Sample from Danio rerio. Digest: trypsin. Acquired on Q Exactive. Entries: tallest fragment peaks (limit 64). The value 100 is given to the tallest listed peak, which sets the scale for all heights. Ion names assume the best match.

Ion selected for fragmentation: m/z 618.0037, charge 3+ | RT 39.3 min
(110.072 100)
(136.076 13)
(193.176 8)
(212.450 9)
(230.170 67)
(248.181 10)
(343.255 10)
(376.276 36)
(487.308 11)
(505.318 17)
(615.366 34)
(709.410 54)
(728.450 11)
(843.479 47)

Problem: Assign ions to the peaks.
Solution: 376.276 -> y(1); 505.318 -> y(2); 709.410 -> y(4); 343.255 -> b(1); 487.308 -> b(3); 615.366 -> b(4); 728.450 -> b(5); 843.479 -> b(6); 110.072 -> H immonium; 136.076 -> Y immonium; 230.170 -> cleaved tag

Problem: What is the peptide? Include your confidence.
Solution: (tmt)-LSGQLDYHGFEK(tmt) - very strong, 99%

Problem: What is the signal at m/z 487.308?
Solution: Assignment for m/z 487.308: b(3), i.e. the first 3 residues (LSG), charge 1+.